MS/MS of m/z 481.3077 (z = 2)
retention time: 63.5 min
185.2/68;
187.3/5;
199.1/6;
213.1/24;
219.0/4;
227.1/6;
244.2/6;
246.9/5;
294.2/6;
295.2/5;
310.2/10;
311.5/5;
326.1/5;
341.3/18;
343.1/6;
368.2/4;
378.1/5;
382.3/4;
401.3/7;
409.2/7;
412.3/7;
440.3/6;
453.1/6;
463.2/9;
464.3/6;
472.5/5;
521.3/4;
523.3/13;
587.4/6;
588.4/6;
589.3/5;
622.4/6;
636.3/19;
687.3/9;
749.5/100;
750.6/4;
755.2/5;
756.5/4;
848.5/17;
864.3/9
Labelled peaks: y2 at 310.2 | y3 at 409.2 | y4 at 523.3 | y5 at 636.3 | y6 at 749.5 | y7 at 848.5 | b2 at 213.1 | b3 at 326.1 | a2 at 185.2 | p-H2O^2 at 472.5 | y6 M+1 at 750.6
Candidates, best first:
#1 LVLLNVYK 0.99
PTMs: none
Error: +0.0 ppm
Bonds covered: 6 of 7
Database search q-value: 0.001
Protein match: tRNA N(3)-cytidine methyltransferase METTL6 (Mettl6, Q8BVH9)
Stretches of unproven order: Y7-K8

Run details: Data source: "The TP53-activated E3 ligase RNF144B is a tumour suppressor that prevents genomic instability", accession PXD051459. Taxonomy: Mus musculus. Experimental condition: material: oncogene-expressing (E1A, HRas G12V) mouse embryonic fibroblasts; genotype: Rnf144b knockdown (shRNA); medium: DMEM with 10% FBS. Proteins were proteolysed with trypsin. The spectra come from Orbitrap Eclipse, and fragmentation was by HCD. The fragment scans are low resolution (about ±0.5 m/z).